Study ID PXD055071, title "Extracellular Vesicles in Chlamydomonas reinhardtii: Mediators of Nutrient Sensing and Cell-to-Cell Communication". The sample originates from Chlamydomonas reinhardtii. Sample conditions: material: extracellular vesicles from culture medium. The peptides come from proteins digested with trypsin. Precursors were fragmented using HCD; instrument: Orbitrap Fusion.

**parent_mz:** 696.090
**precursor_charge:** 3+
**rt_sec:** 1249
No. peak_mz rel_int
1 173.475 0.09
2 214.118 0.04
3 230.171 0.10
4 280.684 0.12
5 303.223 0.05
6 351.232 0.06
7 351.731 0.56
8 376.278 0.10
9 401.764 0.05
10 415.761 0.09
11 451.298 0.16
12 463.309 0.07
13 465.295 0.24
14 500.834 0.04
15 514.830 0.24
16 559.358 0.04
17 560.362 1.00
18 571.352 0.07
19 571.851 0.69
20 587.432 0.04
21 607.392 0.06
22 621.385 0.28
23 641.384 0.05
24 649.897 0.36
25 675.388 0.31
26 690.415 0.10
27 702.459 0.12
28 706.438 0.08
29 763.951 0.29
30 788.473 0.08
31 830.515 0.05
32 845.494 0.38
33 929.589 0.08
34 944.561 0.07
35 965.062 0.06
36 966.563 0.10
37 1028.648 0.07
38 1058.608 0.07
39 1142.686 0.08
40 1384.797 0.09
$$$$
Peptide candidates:
1. [+229.1629]-K[+229.1629]N[+0.9840]GAVVNVGIDPSK[+229.1629], confident
Modified residues: a TMT 6/10/11-plex tag on the N-terminus, a TMT 6/10/11-plex tag on K1, deamidation on N2 and a TMT 6/10/11-plex tag on K14 | Elemental formula: C84[13C]12H163N20[15N]3O27 | Calculated monoisotopic mass: 2085.2402 Da | Intensity explained: 88% | Cleavages seen: 12 of 13 | Order not fixed by the main ion series: G3-A4
Fragment ions:
- int(VN), 214.118
- whole tag, 230.171
- y3++, 280.684
- b2++, 351.731
- y1, 376.278
- b4++, 415.761
- y2, 463.309
- b5++, 465.295
- b6++, 514.830
- y3, 560.362
- b7++, 571.851
- b1, 587.432
- b8++, 621.385
- b9-NH3++, 641.384
- b9++, 649.897
- y4, 675.388
- precursor-NH3+++, 690.415
- b2, 702.459
- b10++, 706.438
- b11++, 763.951
- y5, 788.473
- b4, 830.515
- y6, 845.494
- b5, 929.589
- y7, 944.561
- b6, 1028.648
- y8, 1058.608
- b7, 1142.686
- y12, 1384.797